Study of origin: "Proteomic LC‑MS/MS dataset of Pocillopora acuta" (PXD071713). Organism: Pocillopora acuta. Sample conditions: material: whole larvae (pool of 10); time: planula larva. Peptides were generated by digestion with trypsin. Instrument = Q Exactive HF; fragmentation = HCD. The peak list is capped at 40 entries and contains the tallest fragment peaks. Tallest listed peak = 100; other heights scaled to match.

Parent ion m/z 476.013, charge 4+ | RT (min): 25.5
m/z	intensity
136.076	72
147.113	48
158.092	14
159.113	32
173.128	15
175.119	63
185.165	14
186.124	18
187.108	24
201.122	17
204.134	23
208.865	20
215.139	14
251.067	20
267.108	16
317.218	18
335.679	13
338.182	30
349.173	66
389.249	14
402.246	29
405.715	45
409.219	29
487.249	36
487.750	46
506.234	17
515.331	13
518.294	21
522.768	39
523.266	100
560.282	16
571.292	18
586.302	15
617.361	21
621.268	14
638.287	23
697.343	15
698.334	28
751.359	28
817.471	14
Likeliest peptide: KHLELNPDHSIVETLR 90%
PTMs: none
Formula: C83H137N25O26
Calculated mass: 1900.0167 Da
Share of listed intensity explained: 16%
Cleavages seen: 6 of 15
Order not fixed by the main ion series: K1-H9, T14-L15
Labelled peaks:
136.076	72	?
147.113	48	?
158.092	14	y1-NH3
159.113	32	?
173.128	15	?
175.119	63	y1
185.165	14	?
186.124	18	y3-H2O^2+
187.108	24	?
201.122	17	?
204.134	23	?
208.865	20	?
215.139	14	?
251.067	20	?
267.108	16	?
317.218	18	?
335.679	13	?
338.182	30	?
349.173	66	?
389.249	14	y3
402.246	29	?
405.715	45	?
409.219	29	?
487.249	36	?
487.750	46	?
506.234	17	?
515.331	13	?
518.294	21	y4
522.768	39	?
523.266	100	?
560.282	16	?
571.292	18	?
586.302	15	b10^2+
617.361	21	y5
621.268	14	?
638.287	23	?
697.343	15	?
698.334	28	?
751.359	28	?
817.471	14	y7